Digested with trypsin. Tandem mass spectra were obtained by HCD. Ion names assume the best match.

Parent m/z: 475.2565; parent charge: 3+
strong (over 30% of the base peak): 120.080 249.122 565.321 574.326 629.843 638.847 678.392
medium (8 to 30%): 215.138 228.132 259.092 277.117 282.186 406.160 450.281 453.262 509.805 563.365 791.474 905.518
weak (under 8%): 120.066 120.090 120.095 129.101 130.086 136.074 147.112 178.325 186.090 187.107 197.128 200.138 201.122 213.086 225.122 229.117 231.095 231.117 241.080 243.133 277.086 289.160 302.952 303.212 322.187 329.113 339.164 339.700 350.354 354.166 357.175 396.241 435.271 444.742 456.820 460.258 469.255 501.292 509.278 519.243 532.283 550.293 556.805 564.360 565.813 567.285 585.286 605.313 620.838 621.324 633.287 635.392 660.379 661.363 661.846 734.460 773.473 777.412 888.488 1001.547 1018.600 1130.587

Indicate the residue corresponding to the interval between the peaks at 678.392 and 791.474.
Gap: 113.082 | Match: leucine or isoleucine (L/I) | Residue mass: 113.084

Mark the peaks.
147.112: y1 +K
303.212: y2 +R
450.281: y3 +F
563.365: y4 +L
282.186: y4++
678.392: y5 +D
339.700: y5++
791.474: y6 +L
396.241: y6++
905.518: y7 +N
453.262: y7++
1018.600: y8 +L
509.805: y8++
574.326: y9++ +E
638.847: y10++ +E
277.117: b2 +FE
406.160: b3 +E
519.243: b4 +L
633.287: b5 +N
129.101: y1-H2O
130.086: y1-NH3
660.379: y5-H2O
661.363: y5-NH3
888.488: y7-NH3
501.292: y8-NH3++
565.321: y9-H2O++
565.813: y9-NH3++
629.843: y10-H2O++
249.122: a2
469.255: precursor-H2O+++
200.138: LN-CO internal
201.122: LD-CO internal
215.138: EL-CO internal
225.122: EL-H2O internal
228.132: LN internal
229.117: LD internal
231.095: EE-CO internal
241.080: EE-H2O internal
243.133: EL internal
259.092: EE internal
339.164: ELN-H2O internal
357.175: ELN internal
532.283: DLFR internal
120.080: F immonium

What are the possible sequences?
FEELNLDLFRK (prob. 99%)

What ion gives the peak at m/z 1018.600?
The peak at m/z 1018.600 is assigned to y8, which represents the last 8 residues (LNLDLFRK), charge 1+.

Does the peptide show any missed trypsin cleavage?
Yes: after R10 (1 in all).

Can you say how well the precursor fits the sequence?
We calculate m/z 475.2575, so the error is -2.1 ppm.

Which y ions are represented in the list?
y1, y2, y3, y4, y5, y6, y7, y8, y9 and y10.